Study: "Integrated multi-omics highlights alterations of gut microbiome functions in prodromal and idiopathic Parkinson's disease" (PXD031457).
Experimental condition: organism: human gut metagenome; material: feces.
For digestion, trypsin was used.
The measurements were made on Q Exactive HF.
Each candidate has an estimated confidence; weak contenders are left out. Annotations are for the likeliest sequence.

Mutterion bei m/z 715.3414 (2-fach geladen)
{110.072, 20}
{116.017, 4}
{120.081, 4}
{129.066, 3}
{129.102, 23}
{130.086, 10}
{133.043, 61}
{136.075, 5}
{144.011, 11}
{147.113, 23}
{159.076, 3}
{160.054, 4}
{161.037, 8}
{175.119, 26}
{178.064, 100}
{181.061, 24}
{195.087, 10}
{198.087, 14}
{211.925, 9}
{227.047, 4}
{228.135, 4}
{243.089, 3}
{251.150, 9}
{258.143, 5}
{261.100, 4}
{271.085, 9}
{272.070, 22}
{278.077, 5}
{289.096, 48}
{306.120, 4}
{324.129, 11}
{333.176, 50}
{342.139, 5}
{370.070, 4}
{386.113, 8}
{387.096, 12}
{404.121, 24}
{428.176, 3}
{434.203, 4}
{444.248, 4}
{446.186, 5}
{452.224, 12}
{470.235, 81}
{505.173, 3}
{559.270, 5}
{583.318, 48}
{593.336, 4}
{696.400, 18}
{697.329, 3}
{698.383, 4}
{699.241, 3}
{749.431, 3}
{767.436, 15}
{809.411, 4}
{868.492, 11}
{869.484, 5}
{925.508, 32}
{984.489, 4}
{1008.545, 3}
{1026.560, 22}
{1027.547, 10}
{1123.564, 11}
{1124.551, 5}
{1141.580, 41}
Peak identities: {"imm. H": 110.072, "y1-H2O+": 129.102, "y1-NH3+": 130.086, "a1+": 133.043, "y1+": 147.113, "int. TG": 159.076, "int. HG": 195.087, "int. IH": 251.150, "y2-H2O+": 258.143, "a2+": 261.100, "b2-H2O+": 271.085, "b2-NH3+": 272.070, "b2+": 289.096, "int. HGE-H2O": 306.120, "int. HGE": 324.129, "y3+": 333.176, "b3-H2O+": 386.113, "b3-NH3+": 387.096, "b3+": 404.121, "y4-H2O+": 452.224, "y4+": 470.235, "b4+": 505.173, "y5+": 583.318, "y6+": 696.400, "y7-H2O+": 749.431, "y7+": 767.436, "y8+": 868.492, "y9+": 925.508, "y10-H2O+": 1008.545, "y10+": 1026.560, "y11-H2O+": 1123.564, "y11-NH3+": 1124.551, "y11+": 1141.580}
Ranked matches:
1. C[+57.0215]QDTGTAIIHGEK [99%]
Theoretical neutral mass: 1428.6667 Da
Mass error: +1.1 ppm
Matched intensity: 69%
Backbone bonds with an ion: 10 of 12
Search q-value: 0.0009
Observed mass: 1428.668 Da
Peptide ends: one end was not made by the enzyme
Residues the ladder does not order: C1-Q2, G11-E12